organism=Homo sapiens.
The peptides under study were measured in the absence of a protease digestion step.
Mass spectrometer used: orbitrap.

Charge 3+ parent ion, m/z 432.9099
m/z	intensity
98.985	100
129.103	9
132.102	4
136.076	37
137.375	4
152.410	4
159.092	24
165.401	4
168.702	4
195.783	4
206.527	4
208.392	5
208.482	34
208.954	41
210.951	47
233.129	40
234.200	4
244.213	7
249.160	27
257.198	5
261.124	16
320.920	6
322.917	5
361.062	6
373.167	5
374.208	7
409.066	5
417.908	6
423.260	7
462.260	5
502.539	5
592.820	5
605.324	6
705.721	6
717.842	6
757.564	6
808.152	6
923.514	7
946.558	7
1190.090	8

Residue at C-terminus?
L/I, leucine or isoleucine.

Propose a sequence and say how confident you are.
1. PYLWWKKYI: very likely

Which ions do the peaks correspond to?
132.102: y1 | 136.076: Imm-Y | 159.092: Imm-W | 233.129: a2 | 261.124: b2 | 374.208: b3 | 423.260: y3 | 462.260: y6++ | 923.514: y6

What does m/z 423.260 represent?
m/z 423.260 = y3; the last 3 residues (KYI), charge 1+.

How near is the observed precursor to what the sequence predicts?
Taking 432.9095 as the calculated m/z, the error equals +0.9 ppm.